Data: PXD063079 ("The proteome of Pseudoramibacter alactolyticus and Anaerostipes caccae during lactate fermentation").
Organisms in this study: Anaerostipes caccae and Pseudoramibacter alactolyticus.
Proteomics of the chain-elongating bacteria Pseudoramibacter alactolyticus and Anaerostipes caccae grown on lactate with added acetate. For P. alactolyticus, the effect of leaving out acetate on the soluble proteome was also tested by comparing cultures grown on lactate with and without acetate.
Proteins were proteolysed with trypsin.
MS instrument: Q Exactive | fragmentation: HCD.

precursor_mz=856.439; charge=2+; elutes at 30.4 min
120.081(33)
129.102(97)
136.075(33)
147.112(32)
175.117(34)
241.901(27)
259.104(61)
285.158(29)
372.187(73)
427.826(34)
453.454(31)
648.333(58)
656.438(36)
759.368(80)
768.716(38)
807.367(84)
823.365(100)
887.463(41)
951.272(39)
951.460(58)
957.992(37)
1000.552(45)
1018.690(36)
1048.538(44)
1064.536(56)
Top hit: SGNLYLLKPESSM[+15.9949]TR, 90%
Molecular formula: C73H122N20O25S
Backbone bonds with an ion: 6 of 14
Measured neutral mass: 1710.863 Da
Stretches of unproven order: S1-N3, Y5-L6, P9-T14
Peak assignments: 136.075: imm(Y), 175.117: y1, 259.104: b3, 285.158: GNL internal, 372.187: b4, 648.333: b6, 823.365: y7, 951.460: y8, 1064.536: y9